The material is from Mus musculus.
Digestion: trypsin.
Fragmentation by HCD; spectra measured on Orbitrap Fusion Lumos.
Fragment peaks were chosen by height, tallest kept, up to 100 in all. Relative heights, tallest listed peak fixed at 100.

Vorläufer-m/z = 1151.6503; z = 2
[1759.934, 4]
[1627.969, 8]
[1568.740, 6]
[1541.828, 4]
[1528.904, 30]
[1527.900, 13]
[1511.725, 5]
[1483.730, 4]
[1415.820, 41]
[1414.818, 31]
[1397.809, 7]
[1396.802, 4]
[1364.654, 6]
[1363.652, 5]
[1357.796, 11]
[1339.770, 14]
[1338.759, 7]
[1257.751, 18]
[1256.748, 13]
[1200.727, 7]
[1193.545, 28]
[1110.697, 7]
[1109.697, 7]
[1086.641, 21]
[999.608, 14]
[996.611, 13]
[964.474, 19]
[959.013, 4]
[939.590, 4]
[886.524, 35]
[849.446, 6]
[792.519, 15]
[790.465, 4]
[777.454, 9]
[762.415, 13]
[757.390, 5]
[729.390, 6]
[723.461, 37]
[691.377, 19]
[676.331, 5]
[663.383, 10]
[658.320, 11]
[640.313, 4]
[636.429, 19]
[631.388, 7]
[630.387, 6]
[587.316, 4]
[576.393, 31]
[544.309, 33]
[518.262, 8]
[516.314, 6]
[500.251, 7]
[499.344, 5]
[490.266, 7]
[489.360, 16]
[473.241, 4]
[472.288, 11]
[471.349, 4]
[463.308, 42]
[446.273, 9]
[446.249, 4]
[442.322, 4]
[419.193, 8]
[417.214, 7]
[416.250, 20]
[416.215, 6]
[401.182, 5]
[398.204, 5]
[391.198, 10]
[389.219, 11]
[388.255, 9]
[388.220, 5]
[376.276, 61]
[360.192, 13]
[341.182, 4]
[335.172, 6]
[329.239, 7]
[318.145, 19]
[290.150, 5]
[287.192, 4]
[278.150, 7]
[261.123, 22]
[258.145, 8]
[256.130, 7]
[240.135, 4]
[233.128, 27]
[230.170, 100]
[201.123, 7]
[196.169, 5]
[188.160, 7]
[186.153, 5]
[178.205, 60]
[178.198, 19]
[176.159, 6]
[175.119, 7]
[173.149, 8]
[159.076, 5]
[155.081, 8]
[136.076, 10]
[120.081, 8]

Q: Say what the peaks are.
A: 376.28 (y1 +K[TMT6plex]), 463.31 (y2 +S), 576.39 (y3 +L), 723.46 (y4 +F), 886.52 (y5 +Y), 999.61 (y6 +L), 1086.64 (y7 +S), 1256.75 (y9 +GL), 1357.80 (y10 +T), 1414.82 (y11 +G), 1527.90 (y12 +L), 159.08 (b2 +TG), 258.15 (b3 +V), 416.22 (b5 +TG), 676.33 (b7 +PY), 1396.80 (y11-H2O), 240.14 (b3-H2O), 341.18 (b4-H2O), 398.20 (b5-H2O), 658.32 (b7-H2O), 757.39 (b8-H2O), 388.22 (a5), 256.13 (internal TGP), 318.15 (internal GPY), 360.19 (internal PYV), 417.21 (internal GPYV), 419.19 (internal TGPY), 120.08 (immonium F), 136.08 (immonium Y), 230.17 (tag ion), 1257.75 (y9 iso1), 1397.81 (y11-H2O iso1), 1415.82 (y11 iso1)

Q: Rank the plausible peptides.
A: TGVTGPYVLGTGLSLYFLSK[TMT6plex]
Chance of being right: 0.99

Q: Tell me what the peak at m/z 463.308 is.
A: At m/z 463.308: y2, corresponding to the last 2 residues (SK), charge 1+.

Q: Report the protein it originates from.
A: ATP synthase peripheral stalk subunit b, mitochondrial (Atp5pb, Q9CQQ7), residues 71 to 90.

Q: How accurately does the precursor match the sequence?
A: The deviation from the calculated m/z of 1151.6484 is +1.6 ppm.